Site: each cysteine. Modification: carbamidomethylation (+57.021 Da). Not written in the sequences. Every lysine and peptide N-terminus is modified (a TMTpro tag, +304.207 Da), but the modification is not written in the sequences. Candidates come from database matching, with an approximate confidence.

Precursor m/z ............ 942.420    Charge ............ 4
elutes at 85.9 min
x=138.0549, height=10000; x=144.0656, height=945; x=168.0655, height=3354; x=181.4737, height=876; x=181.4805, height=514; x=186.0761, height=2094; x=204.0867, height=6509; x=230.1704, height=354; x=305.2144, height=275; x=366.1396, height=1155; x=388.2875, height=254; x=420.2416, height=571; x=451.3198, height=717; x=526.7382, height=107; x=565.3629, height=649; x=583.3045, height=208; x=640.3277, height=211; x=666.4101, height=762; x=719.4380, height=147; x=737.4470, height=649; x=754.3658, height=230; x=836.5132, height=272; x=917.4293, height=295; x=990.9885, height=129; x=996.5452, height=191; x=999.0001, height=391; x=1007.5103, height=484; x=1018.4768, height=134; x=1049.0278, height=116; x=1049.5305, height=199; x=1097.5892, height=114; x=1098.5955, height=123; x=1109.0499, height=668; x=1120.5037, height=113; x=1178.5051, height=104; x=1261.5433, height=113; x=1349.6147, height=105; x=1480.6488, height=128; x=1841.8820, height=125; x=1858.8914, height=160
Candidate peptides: {"DYGNYTCVATNK, glycosylated (about 1753 Da of glycan, composition uncertain)": 0.90}
Assignments: 451.3198: y(1); 565.3629: y(2); 666.4101: y(3); 737.4470: y(4); 836.5132: y(5); 996.5452: y(6); 1097.5892: y(7); 420.2416: b(1); 583.3045: b(2); 640.3277: b(3); 754.3658: b(4); 917.4293: b(5); 1018.4768: b(6); 1178.5051: b(7); 719.4380: y(4)-H2O; 138.0549: oxonium HexNAc fragment; 144.0656: oxonium HexNAc fragment; 168.0655: oxonium HexNAc-2H2O; 186.0761: oxonium HexNAc-H2O; 204.0867: oxonium HexNAc; 366.1396: oxonium HexHexNAc; 1007.5103: Y0++; 1109.0499: Y1++; 305.2144: intact tag; 1098.5955: y(7) M+1

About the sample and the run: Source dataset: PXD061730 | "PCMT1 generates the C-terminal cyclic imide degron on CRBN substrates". Organisms in this study: Homo sapiens and Mus musculus. Recorded for this sample: run type: fraction series; material: hippocampus; tmt channels: wild type and Crbn knockout mice (4 each); fraction: 4. Protease for the digest: trypsin. Acquired on Orbitrap Eclipse with HCD.